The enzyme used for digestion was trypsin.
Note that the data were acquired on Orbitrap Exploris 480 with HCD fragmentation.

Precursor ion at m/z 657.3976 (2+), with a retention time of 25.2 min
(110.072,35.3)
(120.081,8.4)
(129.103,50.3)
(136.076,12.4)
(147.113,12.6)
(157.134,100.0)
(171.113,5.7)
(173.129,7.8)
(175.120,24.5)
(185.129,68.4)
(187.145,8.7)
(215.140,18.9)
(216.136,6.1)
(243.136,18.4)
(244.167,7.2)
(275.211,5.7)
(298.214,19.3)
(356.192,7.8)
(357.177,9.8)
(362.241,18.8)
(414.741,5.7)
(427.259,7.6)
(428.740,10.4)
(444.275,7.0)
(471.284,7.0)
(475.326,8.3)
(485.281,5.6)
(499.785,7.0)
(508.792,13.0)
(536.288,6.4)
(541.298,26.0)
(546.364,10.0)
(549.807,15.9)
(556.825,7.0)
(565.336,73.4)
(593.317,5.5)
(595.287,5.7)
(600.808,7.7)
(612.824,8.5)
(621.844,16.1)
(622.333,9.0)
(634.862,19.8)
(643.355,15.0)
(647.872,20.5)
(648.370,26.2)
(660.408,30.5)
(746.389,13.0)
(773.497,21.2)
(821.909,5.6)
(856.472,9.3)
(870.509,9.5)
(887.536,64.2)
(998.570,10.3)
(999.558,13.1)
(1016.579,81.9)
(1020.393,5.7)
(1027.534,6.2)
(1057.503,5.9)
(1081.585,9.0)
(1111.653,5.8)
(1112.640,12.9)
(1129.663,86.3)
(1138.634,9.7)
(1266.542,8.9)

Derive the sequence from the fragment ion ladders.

Precursor neutral mass is 1312.781 Da (m/z 657.3976, charge state 2+).

Start at 19.018 (water plus a proton) and follow the y series from the C-terminus:
y1 147.113: +128.095 = K
y2 275.211: +128.098 = K
y3 362.241: +87.030 = S
y4 475.326: +113.085 = L/I
y5 546.364: +71.038 = A
y6 660.408: +114.044 = N
y7 773.497: +113.089 = L/I
y8 887.536: +114.039 = N
y9 1016.579: +129.043 = E
y10 1129.663: +113.084 = L/I
Interval from the last y ion to the full peptide (MH+): 184.12 = a gap that may be A + L/I (this step gives no order)

Reading the b ions from the N-terminus, with a proton (1.007) as the start:
b2 185.129: +184.122 = a gap that may be A + L/I (this step gives no order)
b3 298.214: +113.085 = L/I
b4 427.259: +129.045 = E
b5 541.298: +114.039 = N

Together the steps give {184.122}LENLNALSKK, with each open stretch written as its mass. Each L may be isoleucine.

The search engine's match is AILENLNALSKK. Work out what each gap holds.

The gap of 184.122 is AI, calculated 184.121.
Its calculated mass is 1312.771 Da, and the precursor gives 1312.781.

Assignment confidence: 0.99
Interpreted peaks:
157.134  a(2)+
1129.663  y(10)+
1016.579  y(9)+
565.336  y(10)++
185.129  b(2)+
887.536  y(8)+
129.103  y(1)-H2O+
660.408  y(6)+
541.298  b(5)+
773.497  y(7)+
298.214  b(3)+
215.140  LE-CO internal
362.241  y(3)+
243.136  LE internal
999.558  y(9)-NH3+
508.792  y(9)++
1112.640  y(10)-NH3+
147.113  y(1)+
998.570  y(9)-H2O+
546.364  y(5)+
357.177  LEN internal
870.509  y(8)-NH3+
475.326  y(4)+
427.259  b(4)+
556.825  y(10)-NH3++
444.275  y(8)++
499.785  y(9)-H2O++
216.136  SK internal
1111.653  y(10)-H2O+
275.211  y(2)+